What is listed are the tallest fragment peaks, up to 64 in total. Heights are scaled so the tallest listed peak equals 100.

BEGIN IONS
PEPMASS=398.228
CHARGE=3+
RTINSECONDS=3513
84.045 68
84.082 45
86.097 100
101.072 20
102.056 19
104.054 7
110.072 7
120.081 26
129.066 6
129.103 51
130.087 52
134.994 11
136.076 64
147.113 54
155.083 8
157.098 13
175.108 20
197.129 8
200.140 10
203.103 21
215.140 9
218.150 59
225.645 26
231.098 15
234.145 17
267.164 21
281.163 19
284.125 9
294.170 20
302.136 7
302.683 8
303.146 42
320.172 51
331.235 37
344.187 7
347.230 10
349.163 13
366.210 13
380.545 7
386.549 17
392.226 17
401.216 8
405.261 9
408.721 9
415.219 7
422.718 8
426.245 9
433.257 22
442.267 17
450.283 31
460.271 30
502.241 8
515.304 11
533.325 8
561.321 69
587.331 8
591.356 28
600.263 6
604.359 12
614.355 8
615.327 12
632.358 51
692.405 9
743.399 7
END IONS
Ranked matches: {"YRIQATEIAK": 0.99}
Mods: none; Molecular formula: C53H89N15O16; Calculated monoisotopic mass: 1191.6612 Da; Backbone bonds with an ion: 9 of 9; Protein's organism: Mus musculus; Precursor neutral mass: 1191.662 Da; Order not shown by the fragments: none
Peak labels:
84.045 → imm E-H2O
84.082 → imm K-NH3
86.097 → imm L/I
101.072 → imm Q
102.056 → imm E
129.103 → y1-H2O
130.087 → y1-NH3
136.076 → imm Y
147.113 → y1
200.140 → y2-H2O
203.103 → TE-CO internal
218.150 → y2
231.098 → TE internal
281.163 → b4++
284.125 → ATE-H2O internal
302.136 → ATE internal
303.146 → b2-NH3
320.172 → b2
331.235 → y3
392.226 → parent-H2O+++
405.261 → a3
415.219 → ATEI internal
422.718 → b7-H2O++
433.257 → b3
442.267 → y4-H2O
460.271 → y4
515.304 → y9++
533.325 → a4
561.321 → b4
604.359 → a5
614.355 → y6-H2O
615.327 → b5-NH3
632.358 → b5
743.399 → y7-NH3

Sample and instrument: The analysed material came from Mus musculus. Sample details: material: primary hepatocytes; genotype: liver-specific Cluh knockout. The peptides result from digestion with trypsin. MS instrument: Q Exactive | fragmentation: HCD.